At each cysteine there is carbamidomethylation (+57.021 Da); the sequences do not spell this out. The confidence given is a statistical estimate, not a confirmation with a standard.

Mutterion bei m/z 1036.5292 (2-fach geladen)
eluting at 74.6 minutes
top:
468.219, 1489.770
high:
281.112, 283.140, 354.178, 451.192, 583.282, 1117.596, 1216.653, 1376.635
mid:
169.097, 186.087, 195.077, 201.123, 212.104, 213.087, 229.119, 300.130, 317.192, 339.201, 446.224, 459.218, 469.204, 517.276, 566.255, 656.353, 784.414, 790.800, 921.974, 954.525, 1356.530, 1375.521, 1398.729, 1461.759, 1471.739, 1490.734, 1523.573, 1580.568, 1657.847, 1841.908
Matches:
  TKTDPIQGLYVCLPANANP (prob. 0.99)
Share of listed intensity explained: 65%
Cleavages seen: 8 of 18
Source protein: Uncharacterized protein (SMACR_07978, A0A8S8ZTL5)
Residues: 95-113
Observed mass: 2071.044 Da
Termini: one end was not made by the enzyme
Fragment matches: 169.097 PA internal, 186.087 QG internal, 212.104 y2-H2O, 213.087 y2-NH3, 283.140 y3-H2O, 300.130 NAN internal, 339.201 PIQ internal, 354.178 PANA internal, 446.224 b4, 468.219 PANAN internal, 469.204 y5-NH3, 566.255 y6-NH3, 583.282 y6, 784.414 b7, 921.974 b17(2+), 954.525 b9, 1117.596 b10, 1216.653 b11, 1489.770 b13, 1657.847 b15

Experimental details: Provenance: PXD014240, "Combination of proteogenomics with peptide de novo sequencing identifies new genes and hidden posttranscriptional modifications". This sample is of Sordaria macrospora origin. Protein cleavage by trypsin.